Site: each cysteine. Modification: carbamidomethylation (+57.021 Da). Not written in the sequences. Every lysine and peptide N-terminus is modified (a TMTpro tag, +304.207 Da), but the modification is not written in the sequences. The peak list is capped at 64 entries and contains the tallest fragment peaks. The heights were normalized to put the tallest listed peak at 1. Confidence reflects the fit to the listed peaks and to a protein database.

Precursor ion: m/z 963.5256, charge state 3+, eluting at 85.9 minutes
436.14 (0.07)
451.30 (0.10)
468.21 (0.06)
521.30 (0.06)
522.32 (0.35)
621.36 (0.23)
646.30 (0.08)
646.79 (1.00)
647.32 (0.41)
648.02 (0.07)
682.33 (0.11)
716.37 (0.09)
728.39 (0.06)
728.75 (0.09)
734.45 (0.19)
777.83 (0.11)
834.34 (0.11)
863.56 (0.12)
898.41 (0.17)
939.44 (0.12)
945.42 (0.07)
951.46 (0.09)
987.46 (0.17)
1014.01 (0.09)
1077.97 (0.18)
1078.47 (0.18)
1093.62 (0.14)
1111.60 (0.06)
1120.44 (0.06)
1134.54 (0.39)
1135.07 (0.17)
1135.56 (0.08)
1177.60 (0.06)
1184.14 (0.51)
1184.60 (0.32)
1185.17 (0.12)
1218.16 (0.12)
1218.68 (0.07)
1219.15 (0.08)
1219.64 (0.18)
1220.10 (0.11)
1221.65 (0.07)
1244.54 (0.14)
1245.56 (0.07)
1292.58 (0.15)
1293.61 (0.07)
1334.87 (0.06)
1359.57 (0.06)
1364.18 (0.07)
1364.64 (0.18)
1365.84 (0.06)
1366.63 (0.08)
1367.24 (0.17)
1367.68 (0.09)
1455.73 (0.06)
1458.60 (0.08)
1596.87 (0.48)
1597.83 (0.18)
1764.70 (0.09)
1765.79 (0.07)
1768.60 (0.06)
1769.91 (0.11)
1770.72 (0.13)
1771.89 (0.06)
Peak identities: 451.30 -> y1, 522.32 -> y2, 621.36 -> y3, 646.79 -> b10++, 716.37 -> y4-H2O, 728.75 -> b11++, 734.45 -> y4, 777.83 -> b12++, 834.34 -> b13++, 863.56 -> y5, 1078.47 -> b17++, 1093.62 -> y7, 1134.54 -> b18++, 1177.60 -> b9, 1184.14 -> b19++, 1219.64 -> b20++, 1221.65 -> y8, 1292.58 -> b10, 1293.61 -> b10 M+1, 1334.87 -> y9, 1455.73 -> b11, 1596.87 -> y11, 1597.83 -> y11 M+1
Top hit: GRTQGGSQTN[+0.9840]YVLQTEELVAK, 0.85; something unlisted, 0.15
Calculated mass: 2887.5536 Da
Intensity explained: 52%
Precursor neutral mass: 2887.555 Da
Order taken from the database: G1-T9, T15-E16

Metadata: The sample material stems from Macaca mulatta. Proteins were subjected to digestion with trypsin. The instrument used was Orbitrap Fusion. Low-resolution MS/MS; allow 0.5 m/z on fragment masses.